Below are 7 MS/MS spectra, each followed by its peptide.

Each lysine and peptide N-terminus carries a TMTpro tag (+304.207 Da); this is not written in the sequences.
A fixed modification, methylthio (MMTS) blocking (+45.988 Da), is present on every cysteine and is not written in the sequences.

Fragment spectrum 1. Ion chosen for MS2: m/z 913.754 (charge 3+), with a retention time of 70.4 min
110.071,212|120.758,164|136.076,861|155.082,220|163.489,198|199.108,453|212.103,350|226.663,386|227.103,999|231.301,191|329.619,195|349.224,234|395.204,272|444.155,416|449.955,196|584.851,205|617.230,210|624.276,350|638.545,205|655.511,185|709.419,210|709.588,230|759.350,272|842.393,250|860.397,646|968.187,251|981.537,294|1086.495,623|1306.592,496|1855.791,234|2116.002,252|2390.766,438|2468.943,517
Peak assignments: [(395.204, "y3"), (624.276, "y5"), (1306.592, "y11"), (759.350, "b4"), (860.397, "b5"), (1086.495, "b7"), (2116.002, "b16"), (842.393, "b5-18"), (136.076, "imm Y")]
What it could be: {"TFCGTPEYLAPEVLEDNDYGR": 0.90}

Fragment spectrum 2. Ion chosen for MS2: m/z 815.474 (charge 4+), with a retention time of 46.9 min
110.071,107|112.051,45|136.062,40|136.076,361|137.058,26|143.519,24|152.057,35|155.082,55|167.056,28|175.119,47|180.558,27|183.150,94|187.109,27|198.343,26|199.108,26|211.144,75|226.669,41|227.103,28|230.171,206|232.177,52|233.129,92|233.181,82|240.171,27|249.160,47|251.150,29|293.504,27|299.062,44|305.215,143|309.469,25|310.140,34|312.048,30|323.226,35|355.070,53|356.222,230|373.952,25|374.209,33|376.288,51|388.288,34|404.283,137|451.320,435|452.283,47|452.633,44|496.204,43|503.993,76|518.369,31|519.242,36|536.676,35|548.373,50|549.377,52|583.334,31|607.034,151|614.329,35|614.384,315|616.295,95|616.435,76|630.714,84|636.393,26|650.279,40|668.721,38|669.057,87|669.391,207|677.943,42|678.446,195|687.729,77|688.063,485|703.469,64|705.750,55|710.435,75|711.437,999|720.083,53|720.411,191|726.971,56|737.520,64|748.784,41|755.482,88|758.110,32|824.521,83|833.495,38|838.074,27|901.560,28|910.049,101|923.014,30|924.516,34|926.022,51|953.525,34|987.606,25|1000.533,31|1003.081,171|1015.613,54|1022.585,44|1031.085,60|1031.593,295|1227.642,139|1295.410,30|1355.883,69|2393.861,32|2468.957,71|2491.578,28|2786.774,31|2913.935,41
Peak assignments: [(451.320, "y1"), (614.384, "y2"), (711.437, "y3"), (356.222, "y3(2+)"), (824.521, "y4"), (737.520, "b1"), (1355.883, "b4"), (678.446, "b4(2+)"), (452.633, "b4(3+)"), (726.971, "b5(2+)"), (755.482, "b6(2+)"), (503.993, "b6(3+)"), (910.049, "b9(2+)"), (607.034, "b9(3+)"), (630.714, "b10(3+)"), (1003.081, "b11(2+)"), (669.057, "b11(3+)"), (1031.593, "b12(2+)"), (688.063, "b12(3+)"), (720.411, "b13(3+)"), (758.110, "b14(3+)"), (1022.585, "b12-18(2+)"), (155.082, "internal-PG"), (183.150, "internal-PL-28"), (199.108, "internal-EP-28"), (211.144, "internal-PL"), (227.103, "internal-EP"), (310.140, "internal-PPD"), (374.209, "internal-PLY"), (496.204, "internal-PPDAD"), (136.076, "imm Y"), (305.215, "whole tag"), (669.391, "b11(3+) 13C")]
What it could be: {"KKGEPGPPDADGPLYLPYK": 0.99}

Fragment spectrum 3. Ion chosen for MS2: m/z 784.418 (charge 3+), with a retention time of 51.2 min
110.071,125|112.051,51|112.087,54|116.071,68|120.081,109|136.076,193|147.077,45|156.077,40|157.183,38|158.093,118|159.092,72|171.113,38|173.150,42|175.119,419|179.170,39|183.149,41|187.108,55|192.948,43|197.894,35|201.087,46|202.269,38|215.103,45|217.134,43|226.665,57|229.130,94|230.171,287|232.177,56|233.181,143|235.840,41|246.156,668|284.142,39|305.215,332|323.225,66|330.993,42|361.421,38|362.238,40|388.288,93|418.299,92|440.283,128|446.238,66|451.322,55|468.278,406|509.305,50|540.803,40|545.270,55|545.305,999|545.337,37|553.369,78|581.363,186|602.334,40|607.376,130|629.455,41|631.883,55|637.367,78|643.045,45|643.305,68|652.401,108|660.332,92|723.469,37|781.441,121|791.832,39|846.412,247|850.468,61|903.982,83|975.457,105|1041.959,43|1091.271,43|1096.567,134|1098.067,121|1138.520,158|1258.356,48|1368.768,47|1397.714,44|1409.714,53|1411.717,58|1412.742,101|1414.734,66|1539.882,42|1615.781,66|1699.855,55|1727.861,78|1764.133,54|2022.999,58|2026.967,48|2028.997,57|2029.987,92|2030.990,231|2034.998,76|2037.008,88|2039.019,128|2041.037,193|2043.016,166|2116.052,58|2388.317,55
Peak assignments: [(175.119, "y1"), (246.156, "y2"), (446.238, "y4"), (545.305, "y5"), (660.332, "y6"), (846.412, "y7"), (975.457, "y8"), (1138.520, "y9"), (1699.855, "y11"), (468.278, "b1"), (581.363, "b2"), (652.401, "b3"), (781.441, "b4"), (607.376, "b5(2+)"), (903.982, "b9(2+)"), (158.093, "y1-17"), (229.130, "y2-17"), (643.305, "y6-17"), (440.283, "a1"), (553.369, "a2"), (171.113, "internal-VA"), (187.108, "internal-DV-28"), (201.087, "internal-AE"), (215.103, "internal-DV"), (112.087, "imm R-17"), (136.076, "imm Y"), (159.092, "imm W"), (305.215, "whole tag")]
What it could be: {"YLAEKYEWDVAEAR": 0.99}

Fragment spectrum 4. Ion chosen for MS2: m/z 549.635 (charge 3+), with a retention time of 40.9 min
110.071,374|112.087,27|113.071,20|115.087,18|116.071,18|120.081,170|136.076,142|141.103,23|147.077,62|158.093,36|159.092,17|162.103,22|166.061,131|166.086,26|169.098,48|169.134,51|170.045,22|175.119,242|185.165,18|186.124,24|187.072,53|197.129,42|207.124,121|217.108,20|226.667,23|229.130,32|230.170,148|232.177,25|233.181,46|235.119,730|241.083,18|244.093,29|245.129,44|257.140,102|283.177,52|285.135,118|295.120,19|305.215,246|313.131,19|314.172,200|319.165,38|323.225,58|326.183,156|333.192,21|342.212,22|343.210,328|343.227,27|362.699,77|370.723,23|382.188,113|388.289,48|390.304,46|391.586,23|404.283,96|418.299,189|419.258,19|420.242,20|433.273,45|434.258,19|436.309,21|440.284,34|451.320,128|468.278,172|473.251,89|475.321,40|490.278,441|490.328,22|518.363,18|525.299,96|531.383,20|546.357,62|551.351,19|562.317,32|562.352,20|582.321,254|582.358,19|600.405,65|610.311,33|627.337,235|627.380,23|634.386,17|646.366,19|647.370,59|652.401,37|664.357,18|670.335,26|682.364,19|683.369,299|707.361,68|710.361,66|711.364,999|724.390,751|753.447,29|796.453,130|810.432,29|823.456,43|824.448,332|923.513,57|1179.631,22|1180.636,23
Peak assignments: [(175.119, "y1"), (343.210, "y3"), (490.278, "y4"), (627.337, "y5"), (314.172, "y5(2+)"), (724.390, "y6"), (362.699, "y6(2+)"), (823.456, "y7"), (1179.631, "y11"), (468.278, "b1"), (525.299, "b2"), (582.321, "b3"), (711.364, "b4"), (824.448, "b5"), (923.513, "b6"), (158.093, "y1-17"), (229.130, "y2-17"), (326.183, "y3-17"), (473.251, "y4-17"), (610.311, "y5-17"), (707.361, "y6-17"), (440.284, "a1"), (683.369, "a4"), (796.453, "a5"), (141.103, "internal-PA-28"), (169.098, "internal-PA"), (169.134, "internal-VP-28"), (187.072, "internal-GE"), (197.129, "internal-VP"), (207.124, "internal-PH-28"), (235.119, "internal-PH"), (244.093, "internal-GGE"), (245.129, "internal-FP"), (257.140, "internal-HF-28"), (285.135, "internal-HF"), (382.188, "internal-PHF"), (110.071, "imm H"), (112.087, "imm R-17"), (120.081, "imm F"), (136.076, "imm Y"), (305.215, "whole tag"), (1180.636, "y11 13C")]
What it could be: {"YGGELVPHFPAR": 0.99}

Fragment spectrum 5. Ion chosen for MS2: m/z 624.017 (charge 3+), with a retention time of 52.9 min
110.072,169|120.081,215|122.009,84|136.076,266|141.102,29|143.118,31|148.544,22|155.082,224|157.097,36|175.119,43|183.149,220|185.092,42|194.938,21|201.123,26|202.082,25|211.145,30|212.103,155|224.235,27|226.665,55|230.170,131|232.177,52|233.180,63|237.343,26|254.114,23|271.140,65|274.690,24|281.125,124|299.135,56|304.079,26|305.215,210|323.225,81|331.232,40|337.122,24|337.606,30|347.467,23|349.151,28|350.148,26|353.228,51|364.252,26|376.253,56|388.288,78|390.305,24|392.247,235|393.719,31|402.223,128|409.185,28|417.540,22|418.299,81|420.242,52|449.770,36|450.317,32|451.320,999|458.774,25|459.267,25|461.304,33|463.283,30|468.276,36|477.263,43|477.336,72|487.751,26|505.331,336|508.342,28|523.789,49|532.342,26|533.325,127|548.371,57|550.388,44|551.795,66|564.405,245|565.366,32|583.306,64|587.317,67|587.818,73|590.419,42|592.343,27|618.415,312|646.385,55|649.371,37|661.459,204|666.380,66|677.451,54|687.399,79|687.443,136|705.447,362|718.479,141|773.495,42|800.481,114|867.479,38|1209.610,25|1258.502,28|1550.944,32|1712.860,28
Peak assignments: [(451.320, "y1"), (564.405, "y2"), (661.459, "y3"), (331.232, "y3(2+)"), (718.479, "y4"), (867.479, "y5"), (583.306, "y9(2+)"), (392.247, "b1"), (505.331, "b2"), (618.415, "b3"), (705.447, "b4"), (687.443, "b4-18"), (364.252, "a1"), (477.336, "a2"), (590.419, "a3"), (677.451, "a4"), (155.082, "internal-PG"), (157.097, "internal-SP-28"), (183.149, "internal-PI-28"), (185.092, "internal-SP"), (201.123, "internal-LS"), (202.082, "internal-GGS"), (211.145, "internal-PI"), (212.103, "internal-PGG"), (299.135, "internal-SPGG"), (304.079, "internal-CGP"), (305.215, "whole tag")]
What it could be: {"SILSPGGSCGPIK": 0.99}

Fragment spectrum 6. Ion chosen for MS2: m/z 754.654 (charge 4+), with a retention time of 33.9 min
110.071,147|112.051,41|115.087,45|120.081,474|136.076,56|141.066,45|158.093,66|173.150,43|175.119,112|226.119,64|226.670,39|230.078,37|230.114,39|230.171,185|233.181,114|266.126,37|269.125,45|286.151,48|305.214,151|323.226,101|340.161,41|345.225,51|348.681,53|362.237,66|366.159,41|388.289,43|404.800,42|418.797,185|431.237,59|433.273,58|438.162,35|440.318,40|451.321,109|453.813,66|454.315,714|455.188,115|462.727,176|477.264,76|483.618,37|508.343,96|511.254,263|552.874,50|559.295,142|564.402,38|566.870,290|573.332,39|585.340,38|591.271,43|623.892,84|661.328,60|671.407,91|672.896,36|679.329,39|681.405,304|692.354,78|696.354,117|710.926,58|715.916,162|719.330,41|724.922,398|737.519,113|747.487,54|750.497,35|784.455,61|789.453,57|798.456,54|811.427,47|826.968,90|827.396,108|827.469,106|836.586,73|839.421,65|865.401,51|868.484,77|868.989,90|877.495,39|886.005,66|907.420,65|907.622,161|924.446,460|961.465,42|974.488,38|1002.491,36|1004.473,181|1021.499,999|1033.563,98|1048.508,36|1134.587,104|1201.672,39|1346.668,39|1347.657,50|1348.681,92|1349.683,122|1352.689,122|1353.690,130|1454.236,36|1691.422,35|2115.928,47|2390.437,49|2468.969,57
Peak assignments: [(175.119, "y1"), (431.237, "y3"), (559.295, "y4"), (696.354, "y5"), (348.681, "y5(2+)"), (827.396, "y6"), (924.446, "y7"), (462.727, "y7(2+)"), (1021.499, "y8"), (511.254, "y8(2+)"), (1134.587, "y9"), (737.519, "b1"), (836.586, "b2"), (418.797, "b2(2+)"), (907.622, "b3"), (454.315, "b3(2+)"), (566.870, "b5(2+)"), (623.892, "b6(2+)"), (681.405, "b7(2+)"), (724.922, "b8(2+)"), (798.456, "b9(2+)"), (826.968, "b10(2+)"), (877.495, "b11(2+)"), (158.093, "y1-17"), (286.151, "y2-17"), (679.329, "y5-17"), (907.420, "y7-17"), (1004.473, "y8-17"), (1346.668, "y11-17"), (672.896, "b7-17(2+)"), (715.916, "b8-18(2+)"), (789.453, "b9-18(2+)"), (868.484, "b11-18(2+)"), (226.119, "internal-PQ"), (230.078, "internal-ND"), (230.114, "internal-TQ"), (266.126, "internal-HQ"), (340.161, "internal-PQN"), (366.159, "internal-PMH"), (455.188, "internal-PQND"), (591.271, "internal-PPMHQ"), (719.330, "internal-PPMHQQ"), (110.071, "imm H"), (120.081, "imm F"), (305.214, "whole tag"), (827.469, "b10(2+) 13C"), (868.989, "b11-18(2+) 13C")]
What it could be: {"KVAPQNDSFGTQLPPMHQQQR": 0.99}

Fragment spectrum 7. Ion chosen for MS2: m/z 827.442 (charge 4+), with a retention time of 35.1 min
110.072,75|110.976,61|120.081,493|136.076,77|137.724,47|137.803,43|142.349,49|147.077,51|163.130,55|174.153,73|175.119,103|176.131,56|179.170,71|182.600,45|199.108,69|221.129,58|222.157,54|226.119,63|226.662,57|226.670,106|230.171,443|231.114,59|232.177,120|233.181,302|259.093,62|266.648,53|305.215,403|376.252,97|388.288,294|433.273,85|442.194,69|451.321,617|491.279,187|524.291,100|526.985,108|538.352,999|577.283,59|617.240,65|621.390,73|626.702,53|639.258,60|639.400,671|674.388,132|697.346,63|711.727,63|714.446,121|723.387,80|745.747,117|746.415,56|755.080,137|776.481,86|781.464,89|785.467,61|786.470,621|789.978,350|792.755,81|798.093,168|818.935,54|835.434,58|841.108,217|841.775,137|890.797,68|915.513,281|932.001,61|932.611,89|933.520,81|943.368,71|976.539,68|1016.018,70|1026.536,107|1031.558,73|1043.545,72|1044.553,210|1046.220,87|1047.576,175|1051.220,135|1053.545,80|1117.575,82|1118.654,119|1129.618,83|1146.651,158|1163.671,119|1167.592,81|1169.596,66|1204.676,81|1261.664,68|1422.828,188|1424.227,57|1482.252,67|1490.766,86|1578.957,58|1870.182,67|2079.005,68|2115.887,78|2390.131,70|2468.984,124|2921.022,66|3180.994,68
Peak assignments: [(451.321, "y1"), (538.352, "y2"), (639.400, "y3"), (786.470, "y4"), (915.513, "y5"), (1044.553, "y6"), (376.252, "b1"), (491.279, "b2"), (976.539, "b6"), (1047.576, "b7"), (524.291, "b7(2+)"), (1146.651, "b8"), (1578.957, "b9"), (789.978, "b9(2+)"), (526.985, "b9(3+)"), (755.080, "b15(3+)"), (798.093, "b16(3+)"), (841.108, "b17(3+)"), (621.390, "y3-18"), (1026.536, "y6-18"), (1129.618, "b8-17"), (781.464, "b9-17(2+)"), (1118.654, "a8"), (199.108, "internal-PT"), (259.093, "internal-EE"), (442.194, "internal-PTEN"), (120.081, "imm F"), (305.215, "whole tag")]
What it could be: {"ADRETVAVKPTENNEEEFTSK": 0.99}

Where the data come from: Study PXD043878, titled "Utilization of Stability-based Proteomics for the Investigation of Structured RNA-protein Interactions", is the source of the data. Origin (species): Homo sapiens. Experimental condition: strain: LNCaP; material: nuclear lysate. The proteins underwent trypsin digestion. Instrument used: Orbitrap Exploris 480. Fragmentation used: HCD.